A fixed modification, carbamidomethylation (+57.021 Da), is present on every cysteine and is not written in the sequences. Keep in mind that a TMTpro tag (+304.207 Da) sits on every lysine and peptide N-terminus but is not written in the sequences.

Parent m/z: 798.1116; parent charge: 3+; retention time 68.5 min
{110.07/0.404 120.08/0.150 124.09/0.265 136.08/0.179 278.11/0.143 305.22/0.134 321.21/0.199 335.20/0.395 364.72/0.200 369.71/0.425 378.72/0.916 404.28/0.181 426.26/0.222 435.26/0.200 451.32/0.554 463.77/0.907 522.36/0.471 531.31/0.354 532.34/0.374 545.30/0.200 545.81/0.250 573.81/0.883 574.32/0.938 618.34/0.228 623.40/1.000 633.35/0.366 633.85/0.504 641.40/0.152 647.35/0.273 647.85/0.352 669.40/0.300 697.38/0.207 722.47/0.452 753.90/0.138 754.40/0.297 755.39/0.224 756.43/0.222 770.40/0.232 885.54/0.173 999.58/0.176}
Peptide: VAGHSLGYGFVNYVTAK with an M+1 precursor
Est. probability: 70%
Alternatives: -
Observed mass: 2391.313 Da (M+1 peak)
Matched peaks: H immonium 110.07 | F immonium 120.08 | Y immonium 136.08 | int. NY 278.11 | tag ion 305.22 | b4++ 335.20 | b5-H2O++ 369.71 | b5++ 378.72 | b1 404.28 | b6-H2O++ 426.26 | b6++ 435.26 | y1 451.32 | b7++ 463.77 | y2 522.36 | b3 532.34 | b8++ 545.30 | b8++ iso1 545.81 | b9++ 573.81 | b9++ iso1 574.32 | y3 623.40 | a4 641.40 | b10++ 647.35 | b10++ iso1 647.85 | b4 669.40 | y4 722.47 | b12++ 753.90 | b12++ iso1 754.40 | b5 756.43 | y5 885.54 | y6 999.58

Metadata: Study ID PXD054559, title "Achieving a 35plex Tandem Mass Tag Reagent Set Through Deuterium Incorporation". The biological material was derived from Homo sapiens. Sample details: material: cells. The digestion used trypsin. Frag. method: HCD.